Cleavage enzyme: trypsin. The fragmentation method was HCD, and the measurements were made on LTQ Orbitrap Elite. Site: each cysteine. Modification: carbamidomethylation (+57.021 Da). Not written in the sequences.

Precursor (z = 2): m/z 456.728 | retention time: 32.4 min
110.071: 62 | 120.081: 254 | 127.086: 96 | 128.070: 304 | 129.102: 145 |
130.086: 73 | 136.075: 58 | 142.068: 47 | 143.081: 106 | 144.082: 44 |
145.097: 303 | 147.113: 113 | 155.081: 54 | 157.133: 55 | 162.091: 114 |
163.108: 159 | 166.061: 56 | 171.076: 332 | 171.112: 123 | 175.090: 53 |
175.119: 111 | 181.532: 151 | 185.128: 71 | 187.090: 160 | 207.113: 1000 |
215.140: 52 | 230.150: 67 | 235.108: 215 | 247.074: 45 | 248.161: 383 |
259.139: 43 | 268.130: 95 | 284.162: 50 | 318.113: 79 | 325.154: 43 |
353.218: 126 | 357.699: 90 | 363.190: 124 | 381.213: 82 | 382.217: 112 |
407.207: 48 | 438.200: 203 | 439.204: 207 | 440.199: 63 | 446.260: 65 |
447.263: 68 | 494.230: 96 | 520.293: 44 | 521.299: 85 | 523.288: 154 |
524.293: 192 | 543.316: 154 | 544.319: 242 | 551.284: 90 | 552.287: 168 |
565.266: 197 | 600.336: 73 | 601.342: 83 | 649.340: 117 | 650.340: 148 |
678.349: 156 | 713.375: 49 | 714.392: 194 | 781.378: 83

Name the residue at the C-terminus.
K, that is, lysine.

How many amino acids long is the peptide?
8 residues long.

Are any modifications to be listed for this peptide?
No modifications to list.

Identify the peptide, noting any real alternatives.
SFIAMDTK
Reliability: near certain, 99%

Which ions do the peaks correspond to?
y1 147.113
y2 248.161
y3 363.190
y4 494.230
y5 565.266
y6 678.349
b2 235.108
y1-H2O 129.102
y1-NH3 130.086
y2-H2O 230.150
a2 207.113
internal AMD 318.113
Imm-F 120.081

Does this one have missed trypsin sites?
No missed sites.